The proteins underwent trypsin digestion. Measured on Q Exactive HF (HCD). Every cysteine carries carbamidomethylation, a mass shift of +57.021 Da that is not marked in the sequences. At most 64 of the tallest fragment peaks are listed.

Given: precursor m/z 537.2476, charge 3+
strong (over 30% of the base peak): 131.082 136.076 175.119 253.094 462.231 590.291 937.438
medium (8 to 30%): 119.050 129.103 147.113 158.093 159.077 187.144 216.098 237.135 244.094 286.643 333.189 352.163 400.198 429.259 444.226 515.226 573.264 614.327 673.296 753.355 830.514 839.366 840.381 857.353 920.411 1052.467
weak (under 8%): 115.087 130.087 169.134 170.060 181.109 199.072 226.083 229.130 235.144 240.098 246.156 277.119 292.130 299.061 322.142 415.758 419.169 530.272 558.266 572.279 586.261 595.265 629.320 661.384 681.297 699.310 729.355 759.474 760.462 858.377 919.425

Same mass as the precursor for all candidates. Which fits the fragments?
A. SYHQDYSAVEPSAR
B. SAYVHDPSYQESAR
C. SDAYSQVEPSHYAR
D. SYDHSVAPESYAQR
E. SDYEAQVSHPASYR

B; SAYVHDPSYQESAR.

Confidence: 99%
Matched peaks: y1 (175.119), y2 (246.156), y3 (333.189), y4 (462.231), y5 (590.291), y6 (753.355), y7 (840.381), y8 (937.438), y9 (1052.467), y10^2+ (595.265), b2 (159.077), b3 (322.142), b5 (558.266), b6 (673.296), y1-17 (158.093), y2-17 (229.130), y4-18 (444.226), y5-18 (572.279), y5-17 (573.264), y5-18^2+ (286.643), y8-18 (919.425), y8-17 (920.411), y10-18^2+ (586.261), b8-18 (839.366), a2 (131.082), a5 (530.272), internal VH (237.135), internal HD (253.094), internal YQ (292.130), internal VHD (352.163), internal YVH (400.198), internal YVHD (515.226), Y immonium (136.076)